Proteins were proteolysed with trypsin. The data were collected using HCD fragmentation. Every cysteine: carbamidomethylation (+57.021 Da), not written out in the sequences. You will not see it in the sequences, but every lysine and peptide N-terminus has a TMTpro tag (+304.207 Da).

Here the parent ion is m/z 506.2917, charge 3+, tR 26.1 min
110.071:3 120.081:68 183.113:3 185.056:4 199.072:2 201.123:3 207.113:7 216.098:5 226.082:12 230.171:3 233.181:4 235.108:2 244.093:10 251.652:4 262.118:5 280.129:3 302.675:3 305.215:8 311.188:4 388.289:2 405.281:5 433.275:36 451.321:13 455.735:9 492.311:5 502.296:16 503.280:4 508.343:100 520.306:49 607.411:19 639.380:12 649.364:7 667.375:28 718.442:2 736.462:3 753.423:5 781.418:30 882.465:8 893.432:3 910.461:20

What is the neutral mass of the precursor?
Neutral mass: 1515.853 Da; formula: (m/z − 1.00728) × 3.

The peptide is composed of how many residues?
8 residues long.

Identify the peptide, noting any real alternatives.
QSFNEVGK 0.99

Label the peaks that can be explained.
m/z 120.08: F immonium
m/z 207.11: int(SF-28)
m/z 216.10: int(NE-28)
m/z 226.08: int(NE-18)
m/z 235.11: int(SF)
m/z 244.09: int(NE)
m/z 262.12: int(FN)
m/z 305.22: tag ion
m/z 405.28: a(1)
m/z 433.28: b(1)
m/z 451.32: y(1)
m/z 492.31: a(2)
m/z 502.30: b(2)-18
m/z 503.28: b(2)-17
m/z 508.34: y(2)
m/z 520.31: b(2)
m/z 607.41: y(3)
m/z 639.38: a(3)
m/z 649.36: b(3)-18
m/z 667.38: b(3)
m/z 718.44: y(4)-18
m/z 753.42: a(4)
m/z 781.42: b(4)
m/z 882.47: a(5)
m/z 893.43: b(5)-17
m/z 910.46: b(5)

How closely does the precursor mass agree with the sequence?
The computed m/z is 506.2920; the error is therefore -0.6 ppm.